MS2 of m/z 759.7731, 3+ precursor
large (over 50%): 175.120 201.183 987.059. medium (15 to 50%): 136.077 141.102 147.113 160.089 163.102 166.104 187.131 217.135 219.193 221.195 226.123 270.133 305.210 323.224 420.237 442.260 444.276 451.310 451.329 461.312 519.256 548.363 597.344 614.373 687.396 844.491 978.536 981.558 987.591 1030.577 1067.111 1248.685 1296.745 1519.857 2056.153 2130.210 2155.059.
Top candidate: [+304.2054]-RPFYLYSK[+304.2054]PQITR
Assignment confidence: probable
Modified residues: an iTRAQ 8-plex tag on the N-terminus and an iTRAQ 8-plex tag on K8; Error: -12.3 ppm; Matched intensity: 21%; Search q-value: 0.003
Labelled peaks:
| m/z | ion |
|---|---|
| 175.12 | y1 |
| 614.37 | y5 |
| 1296.75 | y8 |
| 461.31 | b1 |
| 597.34 | y5-NH3 |
| 136.08 | immonium Y |
| 305.21 | whole tag |

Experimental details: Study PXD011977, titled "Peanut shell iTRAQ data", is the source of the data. The biological material was derived from Arachis hypogaea. Cleaved with trypsin. The instrument in this experiment was TripleTOF 5600.